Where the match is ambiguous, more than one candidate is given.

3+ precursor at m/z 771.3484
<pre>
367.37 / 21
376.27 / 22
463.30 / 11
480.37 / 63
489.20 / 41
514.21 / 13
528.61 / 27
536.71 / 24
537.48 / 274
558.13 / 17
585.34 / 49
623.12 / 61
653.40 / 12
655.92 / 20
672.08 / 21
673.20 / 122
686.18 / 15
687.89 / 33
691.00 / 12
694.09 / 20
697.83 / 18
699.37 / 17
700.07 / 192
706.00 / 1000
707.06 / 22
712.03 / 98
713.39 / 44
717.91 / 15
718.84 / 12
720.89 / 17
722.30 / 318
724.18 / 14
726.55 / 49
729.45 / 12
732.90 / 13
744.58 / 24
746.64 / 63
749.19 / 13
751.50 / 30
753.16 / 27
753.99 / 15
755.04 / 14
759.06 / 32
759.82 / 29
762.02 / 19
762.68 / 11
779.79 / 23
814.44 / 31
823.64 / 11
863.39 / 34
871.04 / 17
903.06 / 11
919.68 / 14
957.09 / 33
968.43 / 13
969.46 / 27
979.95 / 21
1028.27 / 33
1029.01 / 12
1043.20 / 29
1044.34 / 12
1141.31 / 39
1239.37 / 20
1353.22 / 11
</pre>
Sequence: [TMT6plex]-GSDS[Phospho]DS[Phospho]EGDNPEK[TMT6plex]K[TMT6plex]
Chance of being right: 80%
Alternatives: [TMT6plex]-GS[Phospho]DSDS[Phospho]EGDNPEK[TMT6plex]K[TMT6plex] (15%)
Positional isomers that this scan does not fully resolve.
Protein's organism: Homo sapiens
Matched peaks under the best match:
ion	m/z
y1	376.27
y2^2+	367.37
y4^2+	480.37
y5^2+	537.48
y8^2+	687.89
b3	489.20
b9	1239.37
y9-H3PO4^2+	722.30
y11-H3PO4^2+	863.39
b5-H3PO4	673.20
b9-H3PO4	1141.31

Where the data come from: Sample organism: Homo sapiens. Sample details: strain: HEK293T; material: cells; extract: phosphopeptide enrichment (Fe-NTA); fraction: 1. Peptides were produced with trypsin as the protease. Fragment spectra were generated by CID and measured on Orbitrap Fusion Lumos. Expect fragment mass errors of up to 0.5 m/z.